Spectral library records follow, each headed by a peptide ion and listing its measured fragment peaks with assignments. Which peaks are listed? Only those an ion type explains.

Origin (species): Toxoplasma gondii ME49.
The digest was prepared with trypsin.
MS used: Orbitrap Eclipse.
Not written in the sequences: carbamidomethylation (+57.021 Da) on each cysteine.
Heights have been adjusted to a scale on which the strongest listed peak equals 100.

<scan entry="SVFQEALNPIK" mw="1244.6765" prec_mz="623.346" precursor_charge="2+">
<ions>
  <ion mz="86.10" intensity="54" assignment="imm. L/I"/>
  <ion mz="101.07" intensity="17" assignment="imm. Q"/>
  <ion mz="102.05" intensity="6" assignment="imm. E"/>
  <ion mz="120.08" intensity="100" assignment="imm. F"/>
  <ion mz="129.10" intensity="17" assignment="y1-18"/>
  <ion mz="130.09" intensity="13" assignment="y1-17"/>
  <ion mz="147.11" intensity="23" assignment="y1"/>
  <ion mz="159.11" intensity="82" assignment="a2"/>
  <ion mz="187.11" intensity="42" assignment="b2"/>
  <ion mz="240.10" intensity="9" assignment="internal QE-18"/>
  <ion mz="258.11" intensity="11" assignment="internal QE"/>
  <ion mz="276.13" intensity="38" assignment="internal FQ"/>
  <ion mz="357.25" intensity="46" assignment="y3"/>
  <ion mz="447.75" intensity="12" assignment="y8-18(2+)"/>
  <ion mz="471.29" intensity="24" assignment="y4"/>
  <ion mz="584.38" intensity="16" assignment="y5"/>
  <ion mz="655.41" intensity="33" assignment="y6"/>
  <ion mz="784.46" intensity="98" assignment="y7"/>
  <ion mz="895.49" intensity="38" assignment="y8-17"/>
  <ion mz="912.51" intensity="35" assignment="y8"/>
  <ion mz="1059.59" intensity="54" assignment="y9"/>
</ions>
</scan>
Conf.: 0.99

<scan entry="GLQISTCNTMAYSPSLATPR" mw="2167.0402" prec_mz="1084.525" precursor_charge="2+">
<ions>
  <ion mz="133.04" intensity="9" assignment="imm. C(cam)"/>
  <ion mz="143.12" intensity="43" assignment="a2"/>
  <ion mz="171.11" intensity="40" assignment="b2"/>
  <ion mz="175.12" intensity="30" assignment="y1"/>
  <ion mz="214.16" intensity="21" assignment="internal LQ-28"/>
  <ion mz="242.15" intensity="17" assignment="internal LQ"/>
  <ion mz="255.14" intensity="13" assignment="y2-17"/>
  <ion mz="272.17" intensity="54" assignment="y2"/>
  <ion mz="275.08" intensity="14" assignment="internal CN"/>
  <ion mz="299.17" intensity="100" assignment="b3"/>
  <ion mz="373.22" intensity="19" assignment="y3"/>
  <ion mz="444.26" intensity="19" assignment="y4"/>
  <ion mz="741.43" intensity="74" assignment="y7"/>
  <ion mz="828.46" intensity="81" assignment="y8"/>
  <ion mz="991.52" intensity="65" assignment="y9"/>
  <ion mz="1062.56" intensity="79" assignment="y10"/>
  <ion mz="1193.60" intensity="50" assignment="y11"/>
  <ion mz="1194.60" intensity="67" assignment="y11+i"/>
  <ion mz="1294.66" intensity="24" assignment="y12"/>
  <ion mz="1408.69" intensity="31" assignment="y13"/>
  <ion mz="1568.72" intensity="28" assignment="y14"/>
  <ion mz="1652.76" intensity="12" assignment="y15-17"/>
  <ion mz="1756.81" intensity="27" assignment="y16"/>
</ions>
</scan>
Conf.: 0.99

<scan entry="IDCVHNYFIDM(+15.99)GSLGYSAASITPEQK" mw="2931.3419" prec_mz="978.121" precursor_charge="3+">
<ions>
  <ion mz="110.07" intensity="3" assignment="imm. H"/>
  <ion mz="136.08" intensity="11" assignment="imm. Y"/>
  <ion mz="147.11" intensity="4" assignment="y1"/>
  <ion mz="201.12" intensity="4" assignment="a2"/>
  <ion mz="205.06" intensity="4" assignment="internal M(+15.99)G"/>
  <ion mz="227.10" intensity="6" assignment="internal PE"/>
  <ion mz="257.16" intensity="8" assignment="y2-18"/>
  <ion mz="258.14" intensity="14" assignment="y2-17"/>
  <ion mz="263.07" intensity="12" assignment="internal DM(+15.99)"/>
  <ion mz="275.17" intensity="14" assignment="y2"/>
  <ion mz="320.09" intensity="5" assignment="internal DM(+15.99)G"/>
  <ion mz="355.16" intensity="13" assignment="internal PEQ"/>
  <ion mz="386.20" intensity="5" assignment="y3-18"/>
  <ion mz="407.12" intensity="5" assignment="internal DM(+15.99)GS"/>
  <ion mz="456.21" intensity="4" assignment="internal TPEQ"/>
  <ion mz="483.26" intensity="4" assignment="y4-18"/>
  <ion mz="484.24" intensity="5" assignment="y4-17"/>
  <ion mz="501.27" intensity="100" assignment="y4"/>
  <ion mz="584.30" intensity="4" assignment="y5-18"/>
  <ion mz="597.28" intensity="5" assignment="a5"/>
  <ion mz="602.32" intensity="41" assignment="y5"/>
  <ion mz="625.27" intensity="10" assignment="b5"/>
  <ion mz="639.28" intensity="10" assignment="b10(2+)"/>
  <ion mz="715.40" intensity="8" assignment="y6"/>
  <ion mz="739.32" intensity="14" assignment="b6"/>
  <ion mz="775.83" intensity="8" assignment="b13-18(2+)"/>
  <ion mz="802.43" intensity="25" assignment="y7"/>
  <ion mz="873.47" intensity="26" assignment="y8"/>
  <ion mz="902.38" intensity="24" assignment="b7"/>
  <ion mz="944.50" intensity="17" assignment="y9"/>
  <ion mz="1021.46" intensity="8" assignment="a8"/>
  <ion mz="1031.54" intensity="40" assignment="y10"/>
  <ion mz="1049.45" intensity="41" assignment="b8"/>
  <ion mz="1162.54" intensity="28" assignment="b9"/>
  <ion mz="1194.60" intensity="18" assignment="y11"/>
  <ion mz="1234.59" intensity="4" assignment="y12-17"/>
  <ion mz="1251.62" intensity="41" assignment="y12"/>
  <ion mz="1277.56" intensity="21" assignment="b10"/>
  <ion mz="1364.71" intensity="9" assignment="y13"/>
  <ion mz="1424.60" intensity="6" assignment="b11"/>
  <ion mz="1508.76" intensity="3" assignment="y15"/>
  <ion mz="1550.64" intensity="5" assignment="b13-18"/>
  <ion mz="1568.65" intensity="4" assignment="b13"/>
  <ion mz="1738.76" intensity="4" assignment="b15"/>
</ions>
</scan>
Conf.: 0.99

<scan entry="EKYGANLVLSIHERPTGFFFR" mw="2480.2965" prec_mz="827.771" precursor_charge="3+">
<ions>
  <ion mz="110.07" intensity="3" assignment="imm. H"/>
  <ion mz="120.08" intensity="3" assignment="imm. F"/>
  <ion mz="136.08" intensity="8" assignment="imm. Y"/>
  <ion mz="158.09" intensity="3" assignment="y1-17"/>
  <ion mz="175.12" intensity="9" assignment="y1"/>
  <ion mz="240.13" intensity="18" assignment="b2-18"/>
  <ion mz="258.14" intensity="4" assignment="b2"/>
  <ion mz="403.20" intensity="6" assignment="b3-18"/>
  <ion mz="421.21" intensity="10" assignment="b3"/>
  <ion mz="647.33" intensity="5" assignment="y10(2+)"/>
  <ion mz="747.38" intensity="14" assignment="y12(2+)"/>
  <ion mz="803.93" intensity="25" assignment="y13(2+)"/>
  <ion mz="821.77" intensity="30" assignment="precursor-18(3+)"/>
  <ion mz="853.46" intensity="30" assignment="y14(2+)"/>
  <ion mz="910.01" intensity="22" assignment="y15(2+)"/>
  <ion mz="967.03" intensity="35" assignment="y16(2+)"/>
  <ion mz="1002.54" intensity="20" assignment="y17(2+)"/>
  <ion mz="1022.53" intensity="6" assignment="y18-17(2+)"/>
  <ion mz="1031.06" intensity="78" assignment="y18(2+)"/>
  <ion mz="1104.08" intensity="6" assignment="y19-17(2+)"/>
  <ion mz="1112.59" intensity="100" assignment="y19(2+)"/>
</ions>
</scan>
Conf.: 0.99

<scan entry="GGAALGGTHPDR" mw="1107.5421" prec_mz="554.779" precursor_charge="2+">
<ions>
  <ion mz="86.10" intensity="6" assignment="imm. L/I"/>
  <ion mz="110.07" intensity="5" assignment="imm. H"/>
  <ion mz="158.09" intensity="4" assignment="a3"/>
  <ion mz="175.12" intensity="12" assignment="y1"/>
  <ion mz="186.09" intensity="26" assignment="b3"/>
  <ion mz="229.13" intensity="14" assignment="a4"/>
  <ion mz="257.12" intensity="31" assignment="b4"/>
  <ion mz="370.18" intensity="9" assignment="y7(2+)"/>
  <ion mz="387.20" intensity="16" assignment="y3"/>
  <ion mz="426.72" intensity="14" assignment="y8(2+)"/>
  <ion mz="462.24" intensity="11" assignment="y9(2+)"/>
  <ion mz="497.76" intensity="5" assignment="y10(2+)"/>
  <ion mz="524.26" intensity="11" assignment="y4"/>
  <ion mz="625.31" intensity="5" assignment="y5"/>
  <ion mz="682.33" intensity="17" assignment="y6"/>
  <ion mz="722.35" intensity="9" assignment="b9"/>
  <ion mz="739.35" intensity="100" assignment="y7"/>
  <ion mz="852.43" intensity="37" assignment="y8"/>
  <ion mz="923.47" intensity="11" assignment="y9"/>
</ions>
</scan>
Conf.: 0.99